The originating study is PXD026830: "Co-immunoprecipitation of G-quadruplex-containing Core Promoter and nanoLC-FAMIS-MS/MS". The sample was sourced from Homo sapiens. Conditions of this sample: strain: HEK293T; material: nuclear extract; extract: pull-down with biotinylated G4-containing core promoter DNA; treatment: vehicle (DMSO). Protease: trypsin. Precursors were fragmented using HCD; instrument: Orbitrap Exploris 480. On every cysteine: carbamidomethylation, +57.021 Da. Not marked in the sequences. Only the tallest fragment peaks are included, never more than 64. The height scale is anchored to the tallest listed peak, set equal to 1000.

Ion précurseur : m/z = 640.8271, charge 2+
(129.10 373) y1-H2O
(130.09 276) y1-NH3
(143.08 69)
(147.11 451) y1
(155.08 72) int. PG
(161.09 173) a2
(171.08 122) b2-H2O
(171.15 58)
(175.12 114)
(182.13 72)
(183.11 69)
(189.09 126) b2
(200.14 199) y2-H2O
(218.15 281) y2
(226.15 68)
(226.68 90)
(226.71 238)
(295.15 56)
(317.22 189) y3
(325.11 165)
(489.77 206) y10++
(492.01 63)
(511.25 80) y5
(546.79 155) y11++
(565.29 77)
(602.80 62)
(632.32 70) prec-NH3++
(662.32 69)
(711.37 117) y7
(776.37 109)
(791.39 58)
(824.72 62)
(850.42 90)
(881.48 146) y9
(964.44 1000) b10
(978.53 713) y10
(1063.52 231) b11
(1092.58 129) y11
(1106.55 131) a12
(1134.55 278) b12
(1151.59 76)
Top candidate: STNPGISIGDVAK plus a sodium ion in place of a proton (+21.982 Da), site not determined, 90%
Source protein: High mobility group protein B3 (HMGB3, O15347)
Position in protein: 113-125
Species: Homo sapiens